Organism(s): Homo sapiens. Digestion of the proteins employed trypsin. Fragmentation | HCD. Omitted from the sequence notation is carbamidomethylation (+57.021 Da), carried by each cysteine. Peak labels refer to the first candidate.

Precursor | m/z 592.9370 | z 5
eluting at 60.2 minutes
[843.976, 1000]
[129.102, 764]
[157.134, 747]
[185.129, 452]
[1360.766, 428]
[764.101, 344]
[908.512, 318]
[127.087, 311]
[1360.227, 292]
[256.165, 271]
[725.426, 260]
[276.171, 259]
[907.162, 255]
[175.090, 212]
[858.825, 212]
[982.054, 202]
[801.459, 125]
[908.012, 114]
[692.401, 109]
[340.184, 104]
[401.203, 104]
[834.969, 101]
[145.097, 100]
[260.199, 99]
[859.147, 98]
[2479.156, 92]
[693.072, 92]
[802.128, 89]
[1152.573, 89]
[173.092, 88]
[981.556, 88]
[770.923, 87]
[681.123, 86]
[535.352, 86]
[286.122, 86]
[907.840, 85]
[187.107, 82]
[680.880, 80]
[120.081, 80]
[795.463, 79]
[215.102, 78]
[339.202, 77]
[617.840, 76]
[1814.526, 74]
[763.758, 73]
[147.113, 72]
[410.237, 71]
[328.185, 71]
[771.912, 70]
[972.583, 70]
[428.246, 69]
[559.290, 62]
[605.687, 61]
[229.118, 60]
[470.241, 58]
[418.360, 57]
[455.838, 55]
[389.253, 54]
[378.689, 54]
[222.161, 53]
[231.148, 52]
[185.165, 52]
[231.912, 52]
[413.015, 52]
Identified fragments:
120.081: imm(F)
129.102: y1-H2O
145.097: internal-TA-CO
147.113: y1
157.134: a2
173.092: internal-TA
185.129: b2
187.107: internal-DV-CO
215.102: internal-DV
229.118: internal-LD
256.165: b3
260.199: y2
276.171: internal-FK
328.185: internal-LDV
340.184: internal-PEL
389.253: internal-IFK
401.203: internal-TALD
470.241: b5-H2O
535.352: y4
559.290: b6
605.687: y15(3+)
617.840: y10(2+)
692.401: y17(3+)
725.426: y18(3+)
763.758: y19(3+)
795.463: y13(2+)
801.459: y20(3+)
834.969: y14-H2O(2+)
843.976: y14(2+)
858.825: y22(3+)
908.012: y15(2+)
981.556: y16(2+)
982.054: y16(2+) isotope
Candidate sequences:
1) ALAMTALDVIFKPELLEGIREDFKLK, secure
Modifications: none; Mass error: +1.0 ppm; Protein: Xaa-Arg dipeptidase (PM20D2, Q8IYS1); Location: 400-425; Protein's organism: Homo sapiens; Observed mass: 2959.649 Da; Residues the ladder does not order: A1-L2, T5-A6, E14-L16, E17-D22, F23-K24